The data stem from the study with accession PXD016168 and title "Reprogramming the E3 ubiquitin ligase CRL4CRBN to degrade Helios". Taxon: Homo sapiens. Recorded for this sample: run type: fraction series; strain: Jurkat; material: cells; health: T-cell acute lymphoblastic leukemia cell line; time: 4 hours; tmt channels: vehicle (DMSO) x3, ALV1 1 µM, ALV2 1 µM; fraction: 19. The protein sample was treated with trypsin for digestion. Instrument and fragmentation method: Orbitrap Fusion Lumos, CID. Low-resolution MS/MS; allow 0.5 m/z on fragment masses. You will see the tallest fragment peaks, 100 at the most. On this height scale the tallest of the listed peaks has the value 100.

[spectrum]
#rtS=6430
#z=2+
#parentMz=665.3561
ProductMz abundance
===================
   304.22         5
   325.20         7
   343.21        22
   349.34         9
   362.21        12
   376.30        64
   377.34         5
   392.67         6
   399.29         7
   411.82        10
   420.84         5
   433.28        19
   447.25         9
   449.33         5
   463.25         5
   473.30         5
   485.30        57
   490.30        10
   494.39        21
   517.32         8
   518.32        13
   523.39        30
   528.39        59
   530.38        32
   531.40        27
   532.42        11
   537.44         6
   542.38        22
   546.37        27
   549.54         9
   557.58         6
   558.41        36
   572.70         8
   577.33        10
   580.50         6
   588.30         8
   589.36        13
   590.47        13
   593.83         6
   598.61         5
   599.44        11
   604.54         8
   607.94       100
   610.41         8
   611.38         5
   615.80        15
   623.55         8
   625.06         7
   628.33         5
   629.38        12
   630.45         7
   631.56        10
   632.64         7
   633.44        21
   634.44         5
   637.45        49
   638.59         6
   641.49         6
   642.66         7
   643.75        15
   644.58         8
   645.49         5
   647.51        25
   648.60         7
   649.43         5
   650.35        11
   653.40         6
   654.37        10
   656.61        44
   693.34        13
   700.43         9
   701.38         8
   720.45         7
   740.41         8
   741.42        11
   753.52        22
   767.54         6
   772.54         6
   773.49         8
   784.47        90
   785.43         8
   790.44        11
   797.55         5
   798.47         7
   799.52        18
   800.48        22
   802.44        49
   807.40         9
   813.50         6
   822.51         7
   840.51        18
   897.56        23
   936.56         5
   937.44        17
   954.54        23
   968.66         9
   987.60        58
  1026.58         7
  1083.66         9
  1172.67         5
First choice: VFDAIM[+15.9949]NFK[+229.1629] 99%
Modified residues: oxidation on M6 and a TMT 6/10/11-plex tag on K9
Elemental formula: C59[13C]4H97N12[15N]O16S
Theoretical neutral mass: 1328.7001 Da
Precursor mass error: -1.9 ppm
Intensity explained: 37%
Organism: Homo sapiens
Measured neutral mass: 1328.698 Da
Order taken from the database: V1-F2
Assigned peaks: 376.30 (y1) | 523.39 (y2) | 637.45 (y3) | 784.47 (y4) | 897.56 (y5) | 449.33 (y5²⁺) | 968.66 (y6) | 1083.66 (y7) | 542.38 (y7²⁺) | 362.21 (b3) | 433.28 (b4) | 546.37 (b5) | 693.34 (b6) | 807.40 (b7) | 954.54 (b8) | 767.54 (y4-NH3) | 528.39 (b5-H2O) | 790.44 (b7-NH3) | 936.56 (b8-H2O) | 937.44 (b8-NH3) | 518.32 (a5) | 656.61 (prec-H2O²⁺) | 377.34 (y1+i) | 638.59 (y3+i) | 785.43 (y4+i)